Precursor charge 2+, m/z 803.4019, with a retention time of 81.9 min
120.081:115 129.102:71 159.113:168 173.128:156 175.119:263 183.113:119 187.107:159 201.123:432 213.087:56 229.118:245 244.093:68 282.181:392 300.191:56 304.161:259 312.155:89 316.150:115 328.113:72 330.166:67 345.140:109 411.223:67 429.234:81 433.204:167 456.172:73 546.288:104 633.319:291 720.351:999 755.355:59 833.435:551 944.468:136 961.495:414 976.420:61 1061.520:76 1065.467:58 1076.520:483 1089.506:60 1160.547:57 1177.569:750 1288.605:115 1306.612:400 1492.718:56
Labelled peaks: 159.11 is internal-SV-CO, 173.13 is a2, 175.12 is y1, 183.11 is b2-H2O, 187.11 is internal-SV, 201.12 is b2, 229.12 is internal-VE, 244.09 is internal-DQ, 282.18 is b3-H2O, 300.19 is b3, 304.16 is y2, 312.16 is internal-VET-H2O, 316.15 is internal-SVE, 330.17 is internal-VET, 345.14 is internal-TDQ, 411.22 is b4-H2O, 429.23 is b4, 433.20 is y3, 546.29 is y4, 633.32 is y5, 720.35 is y6, 755.36 is b7-H2O, 833.44 is y7, 944.47 is y8-NH3, 961.50 is y8, 1076.52 is y9, 1160.55 is y10-NH3, 1177.57 is y10, 1288.61 is y11-H2O, 1306.61 is y11, 1492.72 is y13
Peptide call: LSVETDQLSSLEER (near certain, 99%)
Modifications: none; Calculated monoisotopic mass: 1604.7893 Da; Intensity explained: 92%; Bonds covered: 13 of 13; Neutral mass: 1604.789 Da; Stretches of unproven order: none

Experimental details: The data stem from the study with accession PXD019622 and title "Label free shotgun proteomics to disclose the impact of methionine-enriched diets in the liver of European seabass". Origin (species): Dicentrarchus labrax. Experimental condition: material: liver; time: 85 days of feeding. Enzymatic digestion was performed using trypsin. Instrument = Q Exactive.